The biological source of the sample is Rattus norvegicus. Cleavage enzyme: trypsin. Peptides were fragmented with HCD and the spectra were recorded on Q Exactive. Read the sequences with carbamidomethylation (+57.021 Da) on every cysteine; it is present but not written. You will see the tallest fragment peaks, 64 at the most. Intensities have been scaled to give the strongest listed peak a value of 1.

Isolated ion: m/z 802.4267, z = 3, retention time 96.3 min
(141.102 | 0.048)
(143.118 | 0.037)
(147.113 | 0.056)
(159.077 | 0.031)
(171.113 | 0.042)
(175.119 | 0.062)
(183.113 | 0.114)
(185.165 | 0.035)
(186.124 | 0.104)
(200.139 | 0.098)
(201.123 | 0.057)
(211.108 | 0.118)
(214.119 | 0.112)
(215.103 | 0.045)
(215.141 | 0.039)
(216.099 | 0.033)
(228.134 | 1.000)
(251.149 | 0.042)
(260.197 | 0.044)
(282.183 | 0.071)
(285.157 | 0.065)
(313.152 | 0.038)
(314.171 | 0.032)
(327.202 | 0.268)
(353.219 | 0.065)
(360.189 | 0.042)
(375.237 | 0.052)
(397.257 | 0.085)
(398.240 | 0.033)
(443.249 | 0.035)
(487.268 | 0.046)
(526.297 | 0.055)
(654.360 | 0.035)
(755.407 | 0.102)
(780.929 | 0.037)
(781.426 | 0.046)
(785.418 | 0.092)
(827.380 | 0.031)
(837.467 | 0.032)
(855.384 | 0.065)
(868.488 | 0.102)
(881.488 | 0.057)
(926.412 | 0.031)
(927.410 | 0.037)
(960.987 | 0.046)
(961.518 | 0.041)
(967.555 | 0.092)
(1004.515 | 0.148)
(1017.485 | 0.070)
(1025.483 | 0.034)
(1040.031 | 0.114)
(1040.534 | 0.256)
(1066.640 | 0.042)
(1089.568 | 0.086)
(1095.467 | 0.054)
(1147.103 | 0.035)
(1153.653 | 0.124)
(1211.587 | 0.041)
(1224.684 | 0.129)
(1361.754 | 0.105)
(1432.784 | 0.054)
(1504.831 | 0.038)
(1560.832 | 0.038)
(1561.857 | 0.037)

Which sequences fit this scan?
1. INVASCSLGAAHASVVLTQEHLK - very strong, 99%

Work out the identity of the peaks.
| m/z | ion |
|---|---|
| 228.134 | b2+ |
| 327.202 | b3+ |
| 1040.534 | y20++ isotope |
| 1004.515 | y19++ |
| 1224.684 | y11+ |
| 1153.653 | y10+ |
| 211.108 | b2-NH3+ |
| 183.113 | internal SL-H2O |
| 1040.031 | y20++ |
| 214.119 | internal NV |
| 1361.754 | y12+ |
| 186.124 | internal NV-CO |
| 868.488 | y7+ |
| 755.407 | y6+ |
| 200.139 | a2+ |
| 967.555 | y8+ |
| 1089.568 | y21++ |
| 397.257 | y3+ |
| 285.157 | internal NVA |
| 201.123 | internal SL |
| 147.113 | y1+ |
| 526.297 | y4+ |
| 1432.784 | y13+ |
| 781.426 | y15++ isotope |
| 260.197 | y2+ |
| 251.149 | internal HL |
| 171.113 | internal VA |
| 215.141 | internal LT |
| 1560.832 | y15+ |
| 780.929 | y15++ |
| 143.118 | internal VA-CO |
| 654.360 | y5+ |
| 398.240 | b4+ |
| 837.467 | y16++ |
| 159.077 | internal AS |

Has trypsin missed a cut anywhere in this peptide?
No site was missed.

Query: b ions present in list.
b2, b3 and b4.

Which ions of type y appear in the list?
y1, y2, y3, y4, y5, y6, y7, y8, y10, y11, y12, y13, y15, y16, y19, y20 and y21.